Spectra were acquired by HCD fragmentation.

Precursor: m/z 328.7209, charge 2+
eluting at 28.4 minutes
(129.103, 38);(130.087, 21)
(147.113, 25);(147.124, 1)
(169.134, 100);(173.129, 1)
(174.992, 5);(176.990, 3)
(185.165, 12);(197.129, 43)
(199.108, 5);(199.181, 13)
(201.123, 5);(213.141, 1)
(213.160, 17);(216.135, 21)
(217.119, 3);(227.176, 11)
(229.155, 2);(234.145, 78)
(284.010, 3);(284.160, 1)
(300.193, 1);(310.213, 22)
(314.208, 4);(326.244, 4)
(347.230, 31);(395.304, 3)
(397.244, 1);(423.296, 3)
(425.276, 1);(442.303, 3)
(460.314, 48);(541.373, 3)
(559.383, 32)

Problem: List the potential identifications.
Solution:
1. PVLLSK (confident)

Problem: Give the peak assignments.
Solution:
169.134: a2+
234.145: y2+
460.314: y4+
197.129: b2+
129.103: y1-H2O+
559.383: y5+
347.230: y3+
147.113: y1+
310.213: b3+
216.135: y2-H2O+
130.087: y1-NH3+
213.160: int VL
199.181: int LL-CO
185.165: int VL-CO
227.176: int LL
201.123: int LS
326.244: int VLL
314.208: int LLS
423.296: b4+
442.303: y4-H2O+
217.119: y2-NH3+
541.373: y5-H2O+
395.304: a4+
173.129: int LS-CO

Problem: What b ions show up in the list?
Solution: b2, b3 and b4.